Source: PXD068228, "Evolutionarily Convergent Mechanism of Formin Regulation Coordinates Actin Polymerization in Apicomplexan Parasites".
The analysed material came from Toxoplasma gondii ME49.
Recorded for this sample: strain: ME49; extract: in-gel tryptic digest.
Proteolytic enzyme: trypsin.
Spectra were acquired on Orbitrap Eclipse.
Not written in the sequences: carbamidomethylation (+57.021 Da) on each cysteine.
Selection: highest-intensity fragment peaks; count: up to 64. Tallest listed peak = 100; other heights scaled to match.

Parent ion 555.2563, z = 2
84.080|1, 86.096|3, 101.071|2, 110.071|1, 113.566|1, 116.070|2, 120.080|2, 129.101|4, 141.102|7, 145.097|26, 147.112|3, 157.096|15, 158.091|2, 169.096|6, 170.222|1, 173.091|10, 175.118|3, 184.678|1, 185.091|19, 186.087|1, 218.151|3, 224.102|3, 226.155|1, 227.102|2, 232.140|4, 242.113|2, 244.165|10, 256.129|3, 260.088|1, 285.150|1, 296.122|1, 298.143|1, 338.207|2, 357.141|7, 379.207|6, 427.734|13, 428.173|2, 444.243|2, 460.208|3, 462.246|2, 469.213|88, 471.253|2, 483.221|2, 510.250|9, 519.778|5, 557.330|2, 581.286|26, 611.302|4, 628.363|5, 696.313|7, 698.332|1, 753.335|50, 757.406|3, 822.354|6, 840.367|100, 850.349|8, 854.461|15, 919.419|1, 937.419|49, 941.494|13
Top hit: TAPSGDAMFGR
Chance of being right: 99%
Modifications: none; Calculated mass: 1108.4971 Da; Precursor mass error: +0.8 ppm; Cleavages seen: 9 of 10; Protein match: Eukaryotic porin protein (TGME49_263300, A0A125YUK0); Protein positions: 181-191; Species: Toxoplasma gondii; Order not shown by the fragments: T1-A2
Assignments:
84.080|1 "?", 86.096|3 "?", 101.071|2 "?", 110.071|1 "?", 113.566|1 "?", 116.070|2 "?", 120.080|2 "immonium F", 129.101|4 "?", 141.102|7 "?", 145.097|26 "a2", 147.112|3 "?", 157.096|15 "internal-PS-CO", 158.091|2 "y1-NH3", 169.096|6 "?", 170.222|1 "?", 173.091|10 "b2", 175.118|3 "y1", 184.678|1 "?", 185.091|19 "internal-PS", 186.087|1 "?", 218.151|3 "?", 224.102|3 "internal-PSG-H2O", 226.155|1 "?", 227.102|2 "?", 232.140|4 "y2", 242.113|2 "internal-PSG", 244.165|10 "?", 256.129|3 "?", 260.088|1 "internal-SGD", 285.150|1 "?", 296.122|1 "?", 298.143|1 "?", 338.207|2 "?", 357.141|7 "internal-PSGD", 379.207|6 "y3", 427.734|13 "?", 428.173|2 "?", 444.243|2 "?", 460.208|3 "y9-H2O²⁺", 462.246|2 "?", 469.213|88 "y9²⁺", 471.253|2 "?", 483.221|2 "?", 510.250|9 "y4", 519.778|5 "?", 557.330|2 "?", 581.286|26 "y5", 611.302|4 "?", 628.363|5 "?", 696.313|7 "y6", 698.332|1 "?", 753.335|50 "y7", 757.406|3 "?", 822.354|6 "y8-H2O", 840.367|100 "y8", 850.349|8 "?", 854.461|15 "?", 919.419|1 "?", 937.419|49 "y9", 941.494|13 "?"
Likely also present: APSPEALAEPK (2+, m/z 555.29): y1 147.112, b2 169.096, y2 244.165, b3 256.129, y4 444.243, y5 557.330, y6 628.363, y7 757.406, y8 854.461, y9 941.494